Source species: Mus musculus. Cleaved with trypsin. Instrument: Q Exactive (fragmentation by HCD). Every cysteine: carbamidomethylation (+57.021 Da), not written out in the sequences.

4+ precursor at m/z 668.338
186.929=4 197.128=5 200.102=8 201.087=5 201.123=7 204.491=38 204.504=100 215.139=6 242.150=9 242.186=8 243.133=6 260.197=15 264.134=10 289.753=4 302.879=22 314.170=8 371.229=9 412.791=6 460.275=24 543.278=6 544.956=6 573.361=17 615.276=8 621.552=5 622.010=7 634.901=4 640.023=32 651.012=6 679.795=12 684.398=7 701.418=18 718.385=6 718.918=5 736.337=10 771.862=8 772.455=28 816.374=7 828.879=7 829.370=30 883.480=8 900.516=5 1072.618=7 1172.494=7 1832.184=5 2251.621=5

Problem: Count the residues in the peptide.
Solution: It contains 24 residues.

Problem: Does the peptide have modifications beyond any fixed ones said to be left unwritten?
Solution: Yes. To be listed: deamidation on Q12.

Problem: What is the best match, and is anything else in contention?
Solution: KLEGDASDFHEQ[Deamidated]IADLQAQIAELK
Chance of being right: 98%

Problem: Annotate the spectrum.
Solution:
b2 242.19
y2 260.20
internal Q[Deamidated]IA 314.17
b3 371.23
y4 460.28
b5 543.28
y5 573.36
b11++ 615.28
b12++ 679.80
y6-NH3 684.40
y6 701.42
b13++ 736.34
b14++ 771.86
y7 772.46
b8 816.37
b15++ 829.37
y8-NH3 883.48
y8 900.52

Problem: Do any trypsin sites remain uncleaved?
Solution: Missed cleavages: 1; C-terminal to K1.

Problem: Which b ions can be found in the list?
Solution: b2, b3, b5, b8, b11, b12, b13, b14 and b15.